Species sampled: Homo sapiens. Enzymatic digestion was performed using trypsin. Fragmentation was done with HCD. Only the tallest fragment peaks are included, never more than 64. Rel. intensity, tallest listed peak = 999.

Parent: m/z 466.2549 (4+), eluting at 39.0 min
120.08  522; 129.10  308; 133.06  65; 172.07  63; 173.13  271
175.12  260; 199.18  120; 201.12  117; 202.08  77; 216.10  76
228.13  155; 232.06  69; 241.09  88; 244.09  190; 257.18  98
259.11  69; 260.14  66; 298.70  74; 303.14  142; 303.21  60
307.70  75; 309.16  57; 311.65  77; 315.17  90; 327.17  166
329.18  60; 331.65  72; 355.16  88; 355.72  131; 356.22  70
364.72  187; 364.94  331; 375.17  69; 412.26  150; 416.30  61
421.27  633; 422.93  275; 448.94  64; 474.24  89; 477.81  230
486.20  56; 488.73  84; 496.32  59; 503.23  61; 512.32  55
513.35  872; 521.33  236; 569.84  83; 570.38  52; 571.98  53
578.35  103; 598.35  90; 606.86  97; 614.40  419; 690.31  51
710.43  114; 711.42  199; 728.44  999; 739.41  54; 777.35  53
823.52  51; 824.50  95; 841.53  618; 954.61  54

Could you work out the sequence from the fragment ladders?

The precursor m/z of 466.2549 at charge 4+ translates to a neutral mass of 1860.990 Da.

y series, C-terminal residue first, counted from water plus a proton (19.018):
y1 175.12: +156.10 = R
y2 303.21: +128.09 = K
y3 416.30: +113.09 = L/I
y4 513.35: +97.05 = P
y5 614.40: +101.05 = T
y6 728.44: +114.04 = N
y7 841.53: +113.09 = L/I
y8 954.61: +113.08 = L/I
MH+ - last y ion: 907.39 = residues left unassigned

b ladder from the N-terminus, baseline proton = 1.007:
b2 260.14: +259.13 = possibly K + M (order not shown)
b3 375.17: +115.03 = D
b4 503.23: +128.06 = Q

b 503.23 plus y 954.61 differs from the neutral mass plus two protons by 405.17 = residues left unassigned

Putting the steps together: [gap 259.13]DQ[gap 405.17]LLNTPLKR. This is not a full sequence. Each L may be isoleucine.

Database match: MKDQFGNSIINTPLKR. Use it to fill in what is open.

MK accounts for the 259.13 gap (calc. 259.135).
FGNS accounts for the 405.17 gap (calc. 405.165).
The peptide's calculated mass is 1860.988 Da.

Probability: 0.99
Fragment matches:
* 120.08 = imm. F
* 172.07 = int GN
* 173.13 = int SI-CO
* 175.12 = y1
* 201.12 = int SI
* 202.08 = int NS
* 216.10 = int NT
* 228.13 = int IN
* 241.09 = int GNS-H2O
* 244.09 = int DQ
* 257.18 = y4²⁺
* 259.11 = int GNS
* 260.14 = b2
* 298.70 = y5-H2O²⁺
* 303.21 = y2
* 307.70 = y5²⁺
* 315.17 = int NSI
* 329.18 = int INT
* 355.72 = y6-H2O²⁺
* 364.72 = y6²⁺
* 375.17 = b3
* 412.26 = y7-H2O²⁺
* 416.30 = y3
* 421.27 = y7²⁺
* 477.81 = y8²⁺
* 486.20 = b4-NH3
* 496.32 = y4-NH3
* 503.23 = b4
* 512.32 = y9-H2O²⁺
* 513.35 = y4
* 521.33 = y9²⁺
* 569.84 = y10-NH3²⁺
* 578.35 = y10²⁺
* 598.35 = y11-NH3²⁺
* 606.86 = y11²⁺
* 614.40 = y5
* 710.43 = y6-H2O
* 711.42 = y6-NH3
* 728.44 = y6
* 823.52 = y7-H2O
* 824.50 = y7-NH3
* 841.53 = y7
* 954.61 = y8